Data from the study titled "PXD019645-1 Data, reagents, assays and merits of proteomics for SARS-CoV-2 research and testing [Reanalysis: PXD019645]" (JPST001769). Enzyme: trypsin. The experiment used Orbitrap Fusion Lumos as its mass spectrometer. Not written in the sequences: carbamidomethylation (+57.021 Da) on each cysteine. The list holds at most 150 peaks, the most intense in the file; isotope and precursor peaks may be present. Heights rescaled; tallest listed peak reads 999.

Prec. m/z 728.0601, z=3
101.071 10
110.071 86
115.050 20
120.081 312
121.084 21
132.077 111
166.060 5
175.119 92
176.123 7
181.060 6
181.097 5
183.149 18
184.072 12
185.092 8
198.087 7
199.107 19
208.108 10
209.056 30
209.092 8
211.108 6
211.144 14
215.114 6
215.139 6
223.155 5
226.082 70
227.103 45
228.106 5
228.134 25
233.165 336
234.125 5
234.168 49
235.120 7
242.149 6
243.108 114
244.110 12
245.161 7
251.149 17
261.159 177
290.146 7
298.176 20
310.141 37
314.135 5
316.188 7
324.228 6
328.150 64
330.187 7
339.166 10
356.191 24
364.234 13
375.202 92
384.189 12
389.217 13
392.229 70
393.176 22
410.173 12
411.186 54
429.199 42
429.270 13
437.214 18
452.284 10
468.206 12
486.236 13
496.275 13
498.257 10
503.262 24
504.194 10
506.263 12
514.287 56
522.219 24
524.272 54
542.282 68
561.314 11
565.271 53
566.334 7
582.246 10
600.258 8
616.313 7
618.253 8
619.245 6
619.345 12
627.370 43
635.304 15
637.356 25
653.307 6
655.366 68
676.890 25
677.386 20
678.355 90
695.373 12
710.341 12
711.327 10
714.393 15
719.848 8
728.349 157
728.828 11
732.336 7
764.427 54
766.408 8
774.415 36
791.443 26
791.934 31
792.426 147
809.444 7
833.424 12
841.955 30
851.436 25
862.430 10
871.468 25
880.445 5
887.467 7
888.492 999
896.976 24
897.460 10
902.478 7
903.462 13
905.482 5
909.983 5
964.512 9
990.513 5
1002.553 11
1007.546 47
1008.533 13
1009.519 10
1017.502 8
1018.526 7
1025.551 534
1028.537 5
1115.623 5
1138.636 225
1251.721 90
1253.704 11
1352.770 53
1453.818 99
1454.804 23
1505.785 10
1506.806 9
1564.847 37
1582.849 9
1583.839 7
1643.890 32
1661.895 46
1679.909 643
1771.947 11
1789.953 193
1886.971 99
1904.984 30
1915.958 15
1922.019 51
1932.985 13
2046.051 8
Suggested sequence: FLNQPETTLLHPIIQFDR
Estimated probability: 99%
Lower-ranked matches: none
PTMs: none
Chemical formula: C101H156N26O28
Monoisotopic mass: 2181.1582 Da
Mass error: +0.1 ppm
Intensity explained: 76%
Bond coverage: 16 of 17
Neutral mass: 2181.158 Da
Order not fixed by the main ion series: F1-L2
Ions assigned: 101.07 = imm(Q), 110.07 = imm(H), 120.08 = imm(F), 121.08 = imm(F) 13C, 175.12 = y1, 176.12 = y1 13C, 183.15 = internal PI-CO, 199.11 = internal PE-CO, 209.09 = internal PE-H2O, 211.14 = internal PI, 215.11 = internal NQ-CO, 215.14 = internal TL, 223.16 = internal LH-CO, 227.10 = internal PE, 228.11 = internal PE 13C, 228.13 = internal LN, 233.17 = a2, 234.17 = a2 13C, 235.12 = internal HP, 242.15 = internal IQ, 243.11 = internal NQ, 244.11 = internal NQ 13C, 251.15 = internal LH, 261.16 = b2, 290.15 = y2, 298.18 = internal TTL-H2O, 310.14 = internal PET-H2O, 316.19 = internal TTL, 324.23 = internal PII, 328.15 = internal PET, 356.19 = internal LNQ, 364.23 = internal LLH, 375.20 = b3, 389.22 = internal IQF, 429.20 = internal PETT, 429.27 = internal TTLL, 437.21 = y3, 452.28 = internal PIIQ, 486.24 = b4-NH3, 503.26 = b4, 542.28 = internal PETTL, 561.31 = y9-NH3 2+, 565.27 = y4, 655.37 = internal PETTLL, 676.89 = y11 2+, 677.39 = y11 2+ 13C, 678.36 = y5, 774.42 = y6-NH3, 791.44 = y6, 791.93 = y13 2+, 871.47 = y7-NH3, 888.49 = y7, 1007.55 = y8-H2O, 1008.53 = y8-NH3, 1025.55 = y8, 1138.64 = y9, 1251.72 = y10, 1352.77 = y11, 1453.82 = y12, 1564.85 = y13-H2O, 1582.85 = y13, 1583.84 = y13 13C, 1661.90 = y14-H2O, 1679.91 = y14, 1789.95 = y15-H2O, 1904.98 = y16-NH3, 1922.02 = y16